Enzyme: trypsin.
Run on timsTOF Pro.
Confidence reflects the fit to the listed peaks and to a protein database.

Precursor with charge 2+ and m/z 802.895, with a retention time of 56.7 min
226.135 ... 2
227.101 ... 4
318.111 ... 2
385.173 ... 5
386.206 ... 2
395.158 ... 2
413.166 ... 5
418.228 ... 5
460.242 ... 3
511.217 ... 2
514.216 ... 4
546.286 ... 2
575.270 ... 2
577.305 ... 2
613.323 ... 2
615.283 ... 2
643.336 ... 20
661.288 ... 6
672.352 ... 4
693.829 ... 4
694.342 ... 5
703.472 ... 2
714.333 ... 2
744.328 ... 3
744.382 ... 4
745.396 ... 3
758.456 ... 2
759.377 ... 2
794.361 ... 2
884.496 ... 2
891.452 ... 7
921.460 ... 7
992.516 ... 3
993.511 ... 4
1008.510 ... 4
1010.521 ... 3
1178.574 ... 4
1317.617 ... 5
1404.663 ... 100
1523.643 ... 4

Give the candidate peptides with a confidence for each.
- SLPEGETFTPQEAAK - confident, 99%

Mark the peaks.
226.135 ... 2 unknown
227.101 ... 4 int(PE)
318.111 ... 2 unknown
385.173 ... 5 unknown
386.206 ... 2 unknown
395.158 ... 2 unknown
413.166 ... 5 int(PEGE)
418.228 ... 5 y4
460.242 ... 3 unknown
511.217 ... 2 unknown
514.216 ... 4 int(PEGET)
546.286 ... 2 y5
575.270 ... 2 unknown
577.305 ... 2 unknown
613.323 ... 2 unknown
615.283 ... 2 unknown
643.336 ... 20 y6
661.288 ... 6 unknown
672.352 ... 4 unknown
693.829 ... 4 y13-H2O^2
694.342 ... 5 unknown
703.472 ... 2 unknown
714.333 ... 2 b7
744.328 ... 3 unknown
744.382 ... 4 y7
745.396 ... 3 unknown
758.456 ... 2 unknown
759.377 ... 2 y14^2
794.361 ... 2 unknown
884.496 ... 2 unknown
891.452 ... 7 y8
921.460 ... 7 unknown
992.516 ... 3 y9
993.511 ... 4 unknown
1008.510 ... 4 unknown
1010.521 ... 3 unknown
1178.574 ... 4 y11
1317.617 ... 5 unknown
1404.663 ... 100 y13
1523.643 ... 4 unknown